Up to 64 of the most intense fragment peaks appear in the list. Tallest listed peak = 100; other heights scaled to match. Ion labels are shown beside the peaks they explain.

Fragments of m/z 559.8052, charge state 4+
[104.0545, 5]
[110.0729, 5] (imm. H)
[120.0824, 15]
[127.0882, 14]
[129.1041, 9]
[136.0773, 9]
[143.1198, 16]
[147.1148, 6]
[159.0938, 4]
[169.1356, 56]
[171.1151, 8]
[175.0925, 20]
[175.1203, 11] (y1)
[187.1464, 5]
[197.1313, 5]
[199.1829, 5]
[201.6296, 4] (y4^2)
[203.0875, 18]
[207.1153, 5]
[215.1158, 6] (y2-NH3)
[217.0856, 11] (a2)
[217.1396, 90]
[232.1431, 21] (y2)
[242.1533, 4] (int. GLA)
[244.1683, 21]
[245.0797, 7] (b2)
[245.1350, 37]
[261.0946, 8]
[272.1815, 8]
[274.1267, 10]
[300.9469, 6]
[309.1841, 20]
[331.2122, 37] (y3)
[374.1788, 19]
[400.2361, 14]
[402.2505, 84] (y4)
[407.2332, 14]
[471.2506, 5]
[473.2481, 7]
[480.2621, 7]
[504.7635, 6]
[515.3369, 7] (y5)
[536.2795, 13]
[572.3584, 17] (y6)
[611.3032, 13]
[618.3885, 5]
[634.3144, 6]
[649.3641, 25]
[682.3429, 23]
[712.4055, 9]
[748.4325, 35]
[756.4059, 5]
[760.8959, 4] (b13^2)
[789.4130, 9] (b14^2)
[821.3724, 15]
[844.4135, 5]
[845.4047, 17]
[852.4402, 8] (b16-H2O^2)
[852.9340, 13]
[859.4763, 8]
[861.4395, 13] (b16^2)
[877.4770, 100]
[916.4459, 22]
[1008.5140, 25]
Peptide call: DEDNKLQLVHTLNGSGLAVGR - 90%
Molecular formula: C94H158N30O33 | Calculated mass: 2235.1608 Da | Explained intensity: 24% | Bond coverage: 9 of 20
Likely also present: AMAYAMFASR, charge 2, m/z 559.77; its peaks: b2 203.0875, b3 274.1267, y4 480.2621, y5 611.3032, y6 682.3429, y7 845.4047, y8 916.4459

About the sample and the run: Conditions of this sample: material: bacterial cells; medium: meat simulation medium; time: exponential growth phase. Proteolysis: trypsin. Instrument: Q Exactive HF-X; fragmentation: HCD.